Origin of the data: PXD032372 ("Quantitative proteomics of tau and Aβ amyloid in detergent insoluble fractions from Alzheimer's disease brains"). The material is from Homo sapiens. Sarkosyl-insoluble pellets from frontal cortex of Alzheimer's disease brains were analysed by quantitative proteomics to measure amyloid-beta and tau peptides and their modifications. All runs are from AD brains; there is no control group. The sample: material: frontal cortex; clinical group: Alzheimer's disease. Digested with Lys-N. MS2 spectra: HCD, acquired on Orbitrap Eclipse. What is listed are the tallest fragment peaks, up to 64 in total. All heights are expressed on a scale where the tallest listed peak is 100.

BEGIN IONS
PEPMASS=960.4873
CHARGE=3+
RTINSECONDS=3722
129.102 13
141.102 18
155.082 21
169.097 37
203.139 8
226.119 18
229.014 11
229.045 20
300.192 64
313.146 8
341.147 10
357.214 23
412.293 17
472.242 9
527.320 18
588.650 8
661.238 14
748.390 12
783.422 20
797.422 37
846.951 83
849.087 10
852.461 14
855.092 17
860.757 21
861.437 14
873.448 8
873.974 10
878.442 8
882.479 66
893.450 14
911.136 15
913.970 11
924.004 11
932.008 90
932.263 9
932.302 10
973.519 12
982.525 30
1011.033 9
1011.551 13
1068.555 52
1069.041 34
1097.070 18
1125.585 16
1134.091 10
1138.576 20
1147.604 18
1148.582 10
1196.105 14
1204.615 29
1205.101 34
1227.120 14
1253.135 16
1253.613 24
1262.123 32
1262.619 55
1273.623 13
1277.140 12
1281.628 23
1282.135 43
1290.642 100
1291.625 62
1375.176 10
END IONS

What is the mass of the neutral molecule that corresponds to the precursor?
In daltons, 2878.440, from (m/z − 1.00728) × 3.

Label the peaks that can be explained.
y2+ = 203.139 | y3+ = 300.192 | y4+ = 357.214 | y5+ = 472.242 | b4+ = 412.293 | b5+ = 527.320 | b8+ = 852.461 | b14++ = 797.422 | b15++ = 846.951 | b16++ = 882.479 | b17++ = 932.008 | b18++ = 982.525 | b19++ = 1011.033 | b20++ = 1068.555 | b21++ = 1097.070 | b22++ = 1147.604 | b23++ = 1204.615 | b24++ = 1262.123 | b25++ = 1290.642 | b2-NH3+ = 169.097 | b3-H2O++ = 141.102 | b18-H2O++ = 973.519 | b22-H2O++ = 1138.576 | b23-NH3++ = 1196.105 | b24-H2O++ = 1253.135 | b24-NH3++ = 1253.613 | b25-H2O++ = 1281.628 | b25-NH3++ = 1282.135 | int(GP) = 155.082 | int(GPA) = 226.119 | int(DGPA) = 341.147 | b24++ M+1 = 1262.619

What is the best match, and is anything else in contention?
KGIIDSTHTEQRQVVAVTGDGTNDGPAL - 0.99

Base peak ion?
Ion: b25++. m/z: 1290.642. Corresponds to the first 25 residues (KGIIDSTHTEQRQVVAVTGDGTNDG), charge 2+.

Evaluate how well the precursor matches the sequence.
With a calculated m/z of 960.4880, the error comes to -0.7 ppm.

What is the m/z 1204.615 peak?
The identity of the m/z 1204.615 peak is b23++: the first 23 residues (KGIIDSTHTEQRQVVAVTGDGTN), charge 2+.

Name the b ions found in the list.
b4, b5, b8, b14, b15, b16, b17, b18, b19, b20, b21, b22, b23, b24 and b25.